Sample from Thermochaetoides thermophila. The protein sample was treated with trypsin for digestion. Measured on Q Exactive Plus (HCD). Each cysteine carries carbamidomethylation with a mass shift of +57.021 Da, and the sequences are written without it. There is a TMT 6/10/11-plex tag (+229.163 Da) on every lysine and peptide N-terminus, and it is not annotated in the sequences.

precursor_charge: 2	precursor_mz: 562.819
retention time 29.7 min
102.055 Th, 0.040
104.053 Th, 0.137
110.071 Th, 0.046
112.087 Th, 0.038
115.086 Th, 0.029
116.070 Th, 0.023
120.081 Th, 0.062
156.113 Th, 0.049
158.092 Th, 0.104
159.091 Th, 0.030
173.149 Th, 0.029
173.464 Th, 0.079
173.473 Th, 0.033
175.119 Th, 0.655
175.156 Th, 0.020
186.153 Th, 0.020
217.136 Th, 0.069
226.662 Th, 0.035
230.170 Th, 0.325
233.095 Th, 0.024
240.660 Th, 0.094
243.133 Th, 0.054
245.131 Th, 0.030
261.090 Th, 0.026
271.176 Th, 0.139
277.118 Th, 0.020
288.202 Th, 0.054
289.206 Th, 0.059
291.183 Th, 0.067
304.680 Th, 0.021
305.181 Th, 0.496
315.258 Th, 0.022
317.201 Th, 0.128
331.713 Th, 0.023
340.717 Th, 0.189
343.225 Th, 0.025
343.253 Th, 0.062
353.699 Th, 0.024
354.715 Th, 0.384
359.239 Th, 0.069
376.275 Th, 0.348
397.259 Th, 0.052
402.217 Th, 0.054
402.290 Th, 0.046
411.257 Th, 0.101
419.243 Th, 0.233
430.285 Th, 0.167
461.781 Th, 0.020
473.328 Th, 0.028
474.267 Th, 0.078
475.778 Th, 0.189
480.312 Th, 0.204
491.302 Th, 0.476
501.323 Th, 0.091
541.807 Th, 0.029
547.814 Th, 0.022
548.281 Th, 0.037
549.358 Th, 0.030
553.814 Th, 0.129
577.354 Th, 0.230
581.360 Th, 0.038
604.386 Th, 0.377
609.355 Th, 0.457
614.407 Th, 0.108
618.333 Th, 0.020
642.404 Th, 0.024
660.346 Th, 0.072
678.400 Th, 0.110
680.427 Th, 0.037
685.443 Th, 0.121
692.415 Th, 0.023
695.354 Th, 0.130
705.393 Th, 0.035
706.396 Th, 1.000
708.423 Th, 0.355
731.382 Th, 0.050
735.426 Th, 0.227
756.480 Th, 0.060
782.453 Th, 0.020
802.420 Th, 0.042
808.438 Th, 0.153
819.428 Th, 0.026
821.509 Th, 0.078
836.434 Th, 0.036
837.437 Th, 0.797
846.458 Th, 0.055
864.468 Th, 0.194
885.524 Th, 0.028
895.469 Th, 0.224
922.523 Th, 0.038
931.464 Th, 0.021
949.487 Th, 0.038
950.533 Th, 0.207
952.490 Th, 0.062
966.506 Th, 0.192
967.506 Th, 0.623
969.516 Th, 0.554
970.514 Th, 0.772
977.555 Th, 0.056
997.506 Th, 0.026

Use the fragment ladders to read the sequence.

Taking the precursor at m/z 562.819 with its charge of 2+, we get a neutral mass of 1123.623 Da.

y ladder from the C-terminus, baseline water + proton = 19.018:
y1 175.119: +156.101 = R
y2 288.202: +113.083 = L/I
y3 419.243: +131.041 = M
y4 548.281: +129.038 = E
y5 695.354: +147.073 = F
y6 808.438: +113.084 = L/I
Remainder from the last y ion to MH+: 316.19 = S with the terminal +229.16

Starting from a proton (1.007), the b series reads from the N-terminus:
b1 317.201: +316.194 = S with the terminal +229.16
b2 430.285: +113.084 = L/I
b3 577.354: +147.069 = F
b4 706.396: +129.042 = E
b5 837.437: +131.041 = M
Subtracting water and the last b ion from MH+: 269.18 = tentatively L/I + R, order unknown

The peptide SLFEMIR is the match, with a theoretical mass of 1123.626 Da. Telling L from I takes more than these masses.

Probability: 99%
Peak labels: y1 at 175.119, y2 at 288.202, y3 at 419.243, y4 at 548.281, y5 at 695.354, y6 at 808.438, b1 at 317.201, b2 at 430.285, b3 at 577.354, b4 at 706.396, b5 at 837.437, y1-17 at 158.092, y2-17 at 271.176, y3-17 at 402.217, b5-18 at 819.428, a1 at 289.206, a2 at 402.290, a3 at 549.358, a4 at 678.400, precursor-18^2+ at 553.814, immonium E at 102.055, immonium M at 104.053, immonium R-17 at 112.087, immonium F at 120.081, tag ion at 230.170
Probable co-eluting peptide: IHEVIEMLDK (3+, m/z 562.33): y1 at 376.275, b2 at 480.312, y2 at 491.302, y3 at 604.386, b3 at 609.355, b4 at 708.423, y4 at 735.426, b5 at 821.509, y5 at 864.468, y6 at 977.555